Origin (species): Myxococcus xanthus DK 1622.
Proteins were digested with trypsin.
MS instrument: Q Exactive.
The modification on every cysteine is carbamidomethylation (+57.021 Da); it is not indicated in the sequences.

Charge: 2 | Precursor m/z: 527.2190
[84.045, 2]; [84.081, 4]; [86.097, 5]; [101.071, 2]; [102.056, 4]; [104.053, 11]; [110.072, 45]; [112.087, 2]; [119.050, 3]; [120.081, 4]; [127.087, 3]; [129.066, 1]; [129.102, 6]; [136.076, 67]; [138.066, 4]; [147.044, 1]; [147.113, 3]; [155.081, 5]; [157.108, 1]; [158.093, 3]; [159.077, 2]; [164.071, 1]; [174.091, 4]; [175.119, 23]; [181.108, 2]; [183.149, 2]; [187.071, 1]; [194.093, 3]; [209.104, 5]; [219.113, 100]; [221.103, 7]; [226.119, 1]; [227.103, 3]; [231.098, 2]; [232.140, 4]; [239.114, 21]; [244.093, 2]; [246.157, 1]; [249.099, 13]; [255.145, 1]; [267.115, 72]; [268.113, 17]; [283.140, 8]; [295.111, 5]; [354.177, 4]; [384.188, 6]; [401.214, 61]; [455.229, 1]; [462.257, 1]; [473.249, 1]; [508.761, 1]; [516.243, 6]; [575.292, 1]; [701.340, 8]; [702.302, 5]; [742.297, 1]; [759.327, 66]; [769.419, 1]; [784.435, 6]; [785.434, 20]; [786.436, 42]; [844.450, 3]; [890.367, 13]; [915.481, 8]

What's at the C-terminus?
R, arginine.

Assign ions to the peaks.
| m/z | ion |
|---|---|
| 175.119 | y1 |
| 401.214 | y3 |
| 516.243 | y4 |
| 702.302 | y6 |
| 759.327 | y7 |
| 890.367 | y8 |
| 295.111 | b2 |
| 157.108 | y1-H2O |
| 158.093 | y1-NH3 |
| 384.188 | y3-NH3 |
| 742.297 | y7-NH3 |
| 267.115 | a2 |
| 159.077 | internal-GE-CO |
| 187.071 | internal-GE |
| 227.103 | internal-PE |
| 244.093 | internal-GGE |
| 84.045 | imm. E-H2O |
| 102.056 | imm. E |
| 104.053 | imm. M |
| 112.087 | imm. R-NH3 |
| 136.076 | imm. Y |

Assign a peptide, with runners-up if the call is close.
YMGGEDPER
Estimated confidence: firm

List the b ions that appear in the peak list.
b2.